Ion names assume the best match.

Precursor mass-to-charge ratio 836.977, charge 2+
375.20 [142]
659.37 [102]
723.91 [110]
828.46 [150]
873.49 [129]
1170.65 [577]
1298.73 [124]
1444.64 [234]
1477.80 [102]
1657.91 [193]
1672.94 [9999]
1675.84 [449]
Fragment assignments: 873.49 = y(6), 1170.65 = y(9), 1298.73 = y(10), 375.20 = b(3), 828.46 = prec-NH3++, 1672.94 = prec
Sequence: NLFKPSLPTQK(hib)WK
ID confidence: speculative
Other contenders: NLFKPSLPTQKWK(hib) (speculative)
The site of the modification is ambiguous.
Measured neutral mass: 1671.939 Da

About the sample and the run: The sample was taken from Mus musculus. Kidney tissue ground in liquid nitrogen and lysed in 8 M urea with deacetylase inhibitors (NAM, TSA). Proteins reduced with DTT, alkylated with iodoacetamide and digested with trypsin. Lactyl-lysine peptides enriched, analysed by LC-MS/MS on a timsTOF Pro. Experimental condition: material: kidney. Digestion was done with trypsin. Instrument of acquisition: timsTOF Pro. The software merged each recognised isotope cluster into one peak at charge 1.